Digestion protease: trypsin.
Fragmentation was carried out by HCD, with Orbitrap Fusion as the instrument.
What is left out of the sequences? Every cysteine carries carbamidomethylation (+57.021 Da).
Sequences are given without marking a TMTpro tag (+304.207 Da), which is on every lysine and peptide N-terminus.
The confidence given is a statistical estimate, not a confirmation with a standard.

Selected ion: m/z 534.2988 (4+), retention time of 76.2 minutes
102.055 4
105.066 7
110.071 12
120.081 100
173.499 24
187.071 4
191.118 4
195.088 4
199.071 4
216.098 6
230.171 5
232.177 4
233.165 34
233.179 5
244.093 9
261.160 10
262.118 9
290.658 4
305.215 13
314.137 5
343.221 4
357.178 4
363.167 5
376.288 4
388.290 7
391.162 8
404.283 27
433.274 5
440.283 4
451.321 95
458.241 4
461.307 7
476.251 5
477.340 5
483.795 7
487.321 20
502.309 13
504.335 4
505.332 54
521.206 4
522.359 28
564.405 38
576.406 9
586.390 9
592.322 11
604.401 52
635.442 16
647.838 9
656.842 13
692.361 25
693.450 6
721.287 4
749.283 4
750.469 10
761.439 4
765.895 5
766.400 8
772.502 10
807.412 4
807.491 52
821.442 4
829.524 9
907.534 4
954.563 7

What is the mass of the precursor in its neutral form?
The value is 2133.166 Da, the product of (m/z − 1.00728) and 4.

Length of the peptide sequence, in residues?
14 amino acid residues.

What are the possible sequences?
VTVFAEGCHGHLAK
Probability: 0.99

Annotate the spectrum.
[(451.321, "y1"), (522.359, "y2"), (635.442, "y3"), (772.502, "y4"), (829.524, "y5"), (483.795, "y6 2+"), (592.322, "y8 2+"), (656.842, "y9 2+"), (692.361, "y10 2+"), (765.895, "y11 2+"), (404.283, "b1"), (505.332, "b2"), (604.401, "b3"), (647.838, "y9-H2O 2+"), (487.321, "b2-H2O"), (586.390, "b3-H2O"), (376.288, "a1"), (477.340, "a2"), (576.406, "a3"), (187.071, "int(EG)"), (195.088, "int(HG)"), (102.055, "E immonium"), (110.071, "H immonium"), (120.081, "F immonium"), (305.215, "intact tag"), (766.400, "y11 2+ M+1")]

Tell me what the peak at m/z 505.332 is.
m/z 505.332 represents b2, namely the first 2 residues (VT), charge 1+.

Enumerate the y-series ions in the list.
y1, y2, y3, y4, y5, y6, y8, y9, y10 and y11.

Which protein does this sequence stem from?
Electron transfer flavoprotein-ubiquinone oxidoreductase, mitochondrial (Etfdh, Q921G7), residues 240 to 253.

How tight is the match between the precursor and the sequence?
The calculated m/z comes out at 534.2985, for an error of +0.5 ppm.